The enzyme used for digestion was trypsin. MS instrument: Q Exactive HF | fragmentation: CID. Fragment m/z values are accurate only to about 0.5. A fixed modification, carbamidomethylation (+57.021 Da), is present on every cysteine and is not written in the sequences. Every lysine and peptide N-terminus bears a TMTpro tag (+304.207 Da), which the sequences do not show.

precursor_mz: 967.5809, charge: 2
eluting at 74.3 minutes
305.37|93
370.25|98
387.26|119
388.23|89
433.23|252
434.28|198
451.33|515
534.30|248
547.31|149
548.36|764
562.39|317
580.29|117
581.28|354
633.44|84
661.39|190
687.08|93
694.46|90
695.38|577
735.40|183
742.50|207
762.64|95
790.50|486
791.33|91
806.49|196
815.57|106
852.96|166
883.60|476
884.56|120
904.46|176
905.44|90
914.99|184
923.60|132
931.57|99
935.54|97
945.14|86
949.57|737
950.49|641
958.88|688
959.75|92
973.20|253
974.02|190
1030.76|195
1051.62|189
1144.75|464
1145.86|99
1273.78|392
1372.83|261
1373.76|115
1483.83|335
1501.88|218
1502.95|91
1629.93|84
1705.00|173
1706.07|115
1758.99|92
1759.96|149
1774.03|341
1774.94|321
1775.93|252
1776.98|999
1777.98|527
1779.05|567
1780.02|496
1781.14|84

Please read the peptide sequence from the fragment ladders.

Precursor neutral mass is 1933.147 Da (m/z 967.5809, charge state 2+).

y ions in order from the C-terminus, measured from water plus a proton (19.018):
y1 451.33: +432.31 = K(+304.21)
y2 883.60: +432.27 = K(+304.21)
y3 1030.76: +147.16 = F
y4 1144.75: +113.99 = N
y5 1273.78: +129.03 = E
y6 1372.83: +99.05 = V
y7 1501.88: +129.05 = E
The whole peptide (MH+) lies 432.27 above the last y ion, matching Q with the terminal +304.21

Here is the b series, read from the N-terminus and starting from a proton (1.007):
b1 433.23: +432.22 = Q with the terminal +304.21
b2 562.39: +129.16 = E
b3 661.39: +99.00 = V
b4 790.50: +129.11 = E
b5 904.46: +113.96 = N
b6 1051.62: +147.16 = F
b7 1483.83: +432.21 = K(+304.21)
From the last b ion to the whole peptide (MH+, less water): 432.31 = K(+304.21)

The matching peptide is QEVENFKK; 1933.145 Da is its calculated mass.

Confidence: confident, 99%
Interpreted peaks: 958.88 -> parent-H2O²⁺, 451.33 -> y1, 790.50 -> b4, 883.60 -> y2, 1144.75 -> y4, 1273.78 -> y5, 1483.83 -> b7, 562.39 -> b2, 1372.83 -> y6, 433.23 -> b1, 534.30 -> a2, 1501.88 -> y7, 742.50 -> b7²⁺ or y7-H2O²⁺, 1030.76 -> y3, 661.39 -> b3, 1051.62 -> b6, 904.46 -> b5, 884.56 -> y2 M+1, 1373.76 -> y6 M+1, 1145.86 -> y4 M+1, 687.08 -> y6²⁺, 1502.95 -> y7 M+1, 791.33 -> b4 M+1, 905.44 -> b5 M+1, 633.44 -> a3